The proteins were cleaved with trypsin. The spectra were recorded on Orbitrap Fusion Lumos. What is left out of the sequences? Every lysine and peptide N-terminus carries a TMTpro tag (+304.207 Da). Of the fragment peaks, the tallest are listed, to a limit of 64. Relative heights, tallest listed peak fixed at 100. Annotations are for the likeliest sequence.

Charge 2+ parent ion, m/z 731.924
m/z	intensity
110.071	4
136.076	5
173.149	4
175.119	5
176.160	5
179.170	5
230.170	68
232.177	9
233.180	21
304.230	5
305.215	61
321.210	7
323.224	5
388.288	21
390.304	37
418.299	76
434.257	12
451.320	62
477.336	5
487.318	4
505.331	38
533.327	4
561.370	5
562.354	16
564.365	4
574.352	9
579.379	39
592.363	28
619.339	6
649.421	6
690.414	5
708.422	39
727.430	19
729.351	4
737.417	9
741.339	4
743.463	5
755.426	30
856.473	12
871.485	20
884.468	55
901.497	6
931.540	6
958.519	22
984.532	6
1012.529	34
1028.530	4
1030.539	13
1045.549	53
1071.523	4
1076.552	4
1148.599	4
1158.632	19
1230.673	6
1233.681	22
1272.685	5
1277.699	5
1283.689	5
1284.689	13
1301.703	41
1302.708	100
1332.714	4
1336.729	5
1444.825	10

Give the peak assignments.
y1 = 451.320, y2 = 579.379, y3 = 708.422, y4 = 871.485, y5 = 958.519, y6 = 1045.549, b1 = 418.299, b2 = 505.331, b3 = 592.363, b4 = 755.426, b5 = 884.468, b6 = 1012.529, y2-H2O = 561.370, y2-NH3 = 562.354, y3-H2O = 690.414, y6-NH3 = 1028.530, b2-H2O = 487.318, b3-H2O = 574.352, b4-H2O = 737.417, a1 = 390.304, a2 = 477.336, a3 = 564.365, a4 = 727.430, a5 = 856.473, a6 = 984.532, Y immonium = 136.076, tag ion = 305.215

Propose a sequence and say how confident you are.
LSSYEQK
Confidence in the match: secure, 99%

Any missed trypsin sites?
No.

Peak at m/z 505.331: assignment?
The peak at m/z 505.331 belongs to b2, i.e. the first 2 residues (LS), charge 1+.